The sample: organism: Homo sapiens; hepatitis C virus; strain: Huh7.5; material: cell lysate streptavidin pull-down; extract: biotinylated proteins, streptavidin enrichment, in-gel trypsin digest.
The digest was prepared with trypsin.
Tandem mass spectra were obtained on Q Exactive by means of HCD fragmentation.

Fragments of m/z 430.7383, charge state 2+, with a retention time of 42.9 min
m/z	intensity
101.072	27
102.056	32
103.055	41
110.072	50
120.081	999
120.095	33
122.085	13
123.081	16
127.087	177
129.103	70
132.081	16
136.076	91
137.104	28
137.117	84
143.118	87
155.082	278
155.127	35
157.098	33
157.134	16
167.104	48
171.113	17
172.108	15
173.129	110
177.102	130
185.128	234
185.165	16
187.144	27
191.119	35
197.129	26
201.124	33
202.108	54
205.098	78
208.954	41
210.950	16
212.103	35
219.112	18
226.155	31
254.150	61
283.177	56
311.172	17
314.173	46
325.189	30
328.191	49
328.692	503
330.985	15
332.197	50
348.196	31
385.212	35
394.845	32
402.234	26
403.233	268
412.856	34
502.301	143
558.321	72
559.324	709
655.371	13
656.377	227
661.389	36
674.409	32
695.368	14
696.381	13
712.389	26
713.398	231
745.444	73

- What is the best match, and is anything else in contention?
    FGPGVAFR[Label:13C(6)15N(4)] 99%

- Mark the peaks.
  - F immonium, 120.081
- int GP-CO, 127.087
- int GV-CO, 129.103
- int VA-CO, 143.118
- int GP, 155.082
- int GV, 157.098
- int VA, 171.113
- a2, 177.102
- y1, 185.128
- int AF-CO, 191.119
- b2, 205.098
- int GPG, 212.103
- int AF, 219.112
- int PGV, 254.150
- int GPGV, 311.172
- int PGVA, 325.189
- y6++, 328.692
- y2, 332.197
- y3, 403.233
- y4, 502.301
- y5, 559.324
- y6, 656.377
- y7, 713.398

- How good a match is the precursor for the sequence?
  The error is +4.7 ppm, given a calculated m/z of 430.7363.

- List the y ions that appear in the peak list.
  y1, y2, y3, y4, y5, y6 and y7.